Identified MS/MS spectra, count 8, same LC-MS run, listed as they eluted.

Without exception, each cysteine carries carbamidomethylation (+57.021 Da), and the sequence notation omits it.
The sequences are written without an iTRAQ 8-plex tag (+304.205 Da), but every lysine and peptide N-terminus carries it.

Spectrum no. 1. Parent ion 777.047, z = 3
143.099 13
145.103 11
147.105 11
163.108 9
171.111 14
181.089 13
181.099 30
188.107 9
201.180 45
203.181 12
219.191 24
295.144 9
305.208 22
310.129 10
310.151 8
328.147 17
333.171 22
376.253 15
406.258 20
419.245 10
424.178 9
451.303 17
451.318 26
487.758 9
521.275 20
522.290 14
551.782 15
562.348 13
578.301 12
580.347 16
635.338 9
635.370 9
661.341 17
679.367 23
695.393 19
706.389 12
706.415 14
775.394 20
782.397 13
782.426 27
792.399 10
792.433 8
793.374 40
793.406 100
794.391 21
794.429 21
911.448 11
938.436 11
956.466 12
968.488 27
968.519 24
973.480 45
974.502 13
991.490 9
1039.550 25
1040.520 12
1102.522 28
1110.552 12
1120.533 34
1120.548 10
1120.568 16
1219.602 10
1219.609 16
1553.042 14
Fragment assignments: 406.26 b1; 451.32 y1; 562.35 y2-18; 578.30 b3; 661.34 b4-18; 679.37 b4; 695.39 y3; 775.39 b5-18; 782.43 y4; 793.41 b5; 911.45 y5; 968.49 y6; 973.48 b7-18; 991.49 b7; 1102.52 b8-18; 1110.55 y8; 1120.55 b8; 1219.61 b9
Peptide: TDGTNPTEVAAGESDEK
Est. probability: 99%
Matched intensity: 37%
Backbone bonds with an ion: 12 of 16
Observed mass: 2328.119 Da

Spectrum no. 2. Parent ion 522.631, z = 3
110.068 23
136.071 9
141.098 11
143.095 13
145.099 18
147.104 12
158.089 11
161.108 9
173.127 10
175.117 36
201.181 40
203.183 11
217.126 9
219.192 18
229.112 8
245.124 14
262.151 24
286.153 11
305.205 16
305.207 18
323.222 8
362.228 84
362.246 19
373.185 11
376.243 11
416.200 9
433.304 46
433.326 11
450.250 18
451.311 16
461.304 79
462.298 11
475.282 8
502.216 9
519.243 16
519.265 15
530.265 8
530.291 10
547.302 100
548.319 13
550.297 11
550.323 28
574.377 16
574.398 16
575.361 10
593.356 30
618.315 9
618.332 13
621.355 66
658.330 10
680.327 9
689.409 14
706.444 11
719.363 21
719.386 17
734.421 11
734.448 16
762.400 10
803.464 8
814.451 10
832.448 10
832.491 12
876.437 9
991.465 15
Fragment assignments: 175.12 y1; 245.12 y2-17; 262.15 y2; 373.19 y3-18; 475.28 b2-18; 502.22 y4-17; 519.24 y4; 550.32 b3; 593.36 a4; 618.32 y5; 621.36 b4; 719.36 y6; 734.45 b5; 814.45 y7-18; 832.45 y7
Peptide: TSGAILTVQESR
Est. probability: 99%
Matched intensity: 26%
Backbone bonds with an ion: 8 of 11
Observed mass: 1564.871 Da

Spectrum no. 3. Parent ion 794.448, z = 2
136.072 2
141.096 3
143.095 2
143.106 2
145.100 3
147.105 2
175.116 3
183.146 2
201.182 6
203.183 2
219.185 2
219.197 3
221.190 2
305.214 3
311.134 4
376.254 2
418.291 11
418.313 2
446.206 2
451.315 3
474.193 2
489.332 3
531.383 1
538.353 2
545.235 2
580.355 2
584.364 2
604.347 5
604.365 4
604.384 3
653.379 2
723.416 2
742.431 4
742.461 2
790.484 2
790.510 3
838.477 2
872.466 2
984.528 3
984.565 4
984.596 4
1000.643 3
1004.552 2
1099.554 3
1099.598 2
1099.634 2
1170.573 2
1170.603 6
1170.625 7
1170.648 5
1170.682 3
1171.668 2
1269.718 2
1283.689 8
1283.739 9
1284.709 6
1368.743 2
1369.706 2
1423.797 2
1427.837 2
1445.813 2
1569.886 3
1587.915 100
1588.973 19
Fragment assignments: 175.12 y1; 418.29 b1; 489.33 b2; 604.37 b3; 742.43 y8; 984.57 y10; 1004.55 b7; 1099.55 y11; 1170.60 y12
Peptide: LADLESAPAAVAR
Est. probability: 90%
Matched intensity: 13%
Backbone bonds with an ion: 6 of 12
Observed mass: 1586.881 Da

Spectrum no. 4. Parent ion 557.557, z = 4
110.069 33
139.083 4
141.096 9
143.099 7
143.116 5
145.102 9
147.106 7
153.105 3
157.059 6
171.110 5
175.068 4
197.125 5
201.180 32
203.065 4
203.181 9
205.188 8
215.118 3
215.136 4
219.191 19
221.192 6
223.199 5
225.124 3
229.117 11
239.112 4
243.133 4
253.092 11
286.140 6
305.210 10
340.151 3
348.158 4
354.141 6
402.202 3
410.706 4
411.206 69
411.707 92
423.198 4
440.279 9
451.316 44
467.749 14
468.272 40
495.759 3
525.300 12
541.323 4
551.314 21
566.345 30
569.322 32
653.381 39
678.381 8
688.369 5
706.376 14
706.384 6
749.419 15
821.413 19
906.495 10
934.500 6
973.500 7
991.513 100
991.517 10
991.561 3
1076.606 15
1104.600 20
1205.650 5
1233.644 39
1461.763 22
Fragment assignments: 110.07 imm H; 203.07 int SD; 225.12 int LE-18; 229.12 int DL; 239.11 int TH; 243.13 int LE; 253.09 int HD; 286.14 int DLG; 305.21 intact tag; 354.14 int THD; 402.20 b4-18^2; 411.21 b4^2; 423.20 int HDLG; 440.28 a1; 451.32 y1; 467.75 b5^2; 468.27 b1; 541.32 a2; 551.31 b2-18; 566.35 y2; 569.32 b2; 653.38 y3; 678.38 a3; 688.37 b3-18; 706.38 b3; 821.41 b4; 906.50 a5; 934.50 b5; 973.50 b6-18; 991.51 b6; 1076.61 a7; 1104.60 b7; 1205.65 a8; 1233.64 b8; 1461.76 b10
Peptide: YTHDLGLELDLSDK
Est. probability: 99%
Matched intensity: 68%
Backbone bonds with an ion: 12 of 13
Observed mass: 2226.199 Da

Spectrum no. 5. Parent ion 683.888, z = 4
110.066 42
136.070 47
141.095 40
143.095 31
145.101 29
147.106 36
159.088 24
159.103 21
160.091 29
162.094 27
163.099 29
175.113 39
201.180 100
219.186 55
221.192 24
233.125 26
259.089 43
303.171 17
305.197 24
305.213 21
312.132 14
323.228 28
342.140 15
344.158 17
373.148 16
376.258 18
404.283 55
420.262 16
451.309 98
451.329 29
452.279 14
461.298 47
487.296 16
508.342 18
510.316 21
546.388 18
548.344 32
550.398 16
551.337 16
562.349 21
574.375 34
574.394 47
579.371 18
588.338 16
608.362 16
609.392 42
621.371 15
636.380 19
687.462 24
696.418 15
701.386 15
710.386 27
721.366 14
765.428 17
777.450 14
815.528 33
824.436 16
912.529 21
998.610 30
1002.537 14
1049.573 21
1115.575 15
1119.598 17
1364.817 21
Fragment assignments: 305.21 intact tag; 404.28 b1; 461.30 b2; 546.39 a3; 562.35 y2-17; 574.39 b3; 579.37 y2; 687.46 b4; 701.39 y10-18^2; 710.39 y10^2; 765.43 y4; 815.53 b5; 912.53 b6-17; 998.61 b7-18; 1049.57 y6
Peptide: VGLIQNSIALPTTAHFADQK
Est. probability: 90%
Matched intensity: 24%
Backbone bonds with an ion: 9 of 19
Observed mass: 2731.523 Da

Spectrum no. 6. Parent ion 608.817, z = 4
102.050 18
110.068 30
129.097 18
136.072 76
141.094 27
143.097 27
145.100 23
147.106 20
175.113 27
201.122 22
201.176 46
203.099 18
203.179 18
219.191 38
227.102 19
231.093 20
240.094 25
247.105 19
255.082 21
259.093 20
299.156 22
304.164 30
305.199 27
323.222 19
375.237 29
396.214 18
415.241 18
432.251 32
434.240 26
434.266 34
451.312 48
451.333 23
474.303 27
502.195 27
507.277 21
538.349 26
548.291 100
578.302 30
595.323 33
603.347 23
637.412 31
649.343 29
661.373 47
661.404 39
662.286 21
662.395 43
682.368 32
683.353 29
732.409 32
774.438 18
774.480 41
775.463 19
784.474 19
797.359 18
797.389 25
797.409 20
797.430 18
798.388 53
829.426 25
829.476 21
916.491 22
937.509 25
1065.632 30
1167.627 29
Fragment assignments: 375.24 y3; 432.25 y4; 548.29 b2; 578.30 y5-17; 595.32 y5; 661.37 b3; 774.48 b4; 1167.63 b7
Peptide: ENLLYTEVAEGINSYGVTR
Est. probability: 90%
Matched intensity: 19%
Backbone bonds with an ion: 7 of 18
Observed mass: 2431.239 Da

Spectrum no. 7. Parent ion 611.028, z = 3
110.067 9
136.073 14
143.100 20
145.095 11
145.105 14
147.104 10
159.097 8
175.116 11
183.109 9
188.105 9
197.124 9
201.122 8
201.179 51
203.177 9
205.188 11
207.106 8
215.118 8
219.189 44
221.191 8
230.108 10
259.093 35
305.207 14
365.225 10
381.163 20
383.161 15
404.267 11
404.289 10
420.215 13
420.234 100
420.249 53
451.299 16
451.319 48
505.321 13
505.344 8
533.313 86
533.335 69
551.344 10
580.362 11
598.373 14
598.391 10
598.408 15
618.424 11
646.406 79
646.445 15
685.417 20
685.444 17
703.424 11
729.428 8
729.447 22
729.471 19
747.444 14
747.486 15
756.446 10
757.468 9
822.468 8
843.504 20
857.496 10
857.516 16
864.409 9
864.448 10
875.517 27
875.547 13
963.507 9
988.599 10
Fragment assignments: 420.23 b1; 451.32 y1; 505.32 a2; 533.31 b2; 598.39 y2; 618.42 a3; 646.41 b3; 685.42 y3; 729.45 b4-18; 747.44 b4; 756.45 y4; 843.50 y5; 857.50 b5-18; 875.52 b5; 988.60 b6
Peptide: DLLTQLSASFK
Est. probability: 99%
Matched intensity: 39%
Backbone bonds with an ion: 10 of 10
Observed mass: 1830.062 Da

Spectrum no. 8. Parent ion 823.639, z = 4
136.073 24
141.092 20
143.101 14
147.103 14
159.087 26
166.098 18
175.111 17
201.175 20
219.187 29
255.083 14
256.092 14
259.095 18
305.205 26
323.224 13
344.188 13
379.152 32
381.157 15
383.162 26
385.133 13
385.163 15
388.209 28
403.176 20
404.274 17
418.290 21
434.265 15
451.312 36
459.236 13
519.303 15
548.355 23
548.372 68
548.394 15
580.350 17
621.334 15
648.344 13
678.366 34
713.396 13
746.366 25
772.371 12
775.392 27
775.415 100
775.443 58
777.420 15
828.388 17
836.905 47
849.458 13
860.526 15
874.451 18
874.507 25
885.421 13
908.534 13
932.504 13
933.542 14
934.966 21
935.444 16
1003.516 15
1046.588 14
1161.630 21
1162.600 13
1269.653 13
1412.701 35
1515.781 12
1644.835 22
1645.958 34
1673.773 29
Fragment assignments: 388.21 y7^2; 404.27 b1; 519.30 b2; 621.33 y5; 648.34 b3; 678.37 y6; 772.37 b11^2; 775.42 y7; 828.39 b12-17^2; 836.91 b12^2; 885.42 b13^2; 934.97 b14^2; 1003.52 y9; 1412.70 b10
Peptide: VDEVLGEDHNMEPVFDGTEVPGLEGFR
Est. probability: 90%
Matched intensity: 27%
Backbone bonds with an ion: 12 of 26
Observed mass: 3290.527 Da

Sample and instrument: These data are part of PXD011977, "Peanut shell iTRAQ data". The sample comes from Arachis hypogaea. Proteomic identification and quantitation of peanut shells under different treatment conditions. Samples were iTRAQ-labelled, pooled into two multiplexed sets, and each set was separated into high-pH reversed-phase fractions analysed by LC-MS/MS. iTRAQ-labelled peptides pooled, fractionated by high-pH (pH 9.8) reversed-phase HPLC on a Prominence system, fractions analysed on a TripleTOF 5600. Recorded for this sample: run type: fraction series; material: shell; extract: high-pH reversed-phase peptide fraction; itraq channels: mixed treatment conditions. Proteolysis was carried out with trypsin. Spectra were acquired on TripleTOF 5600.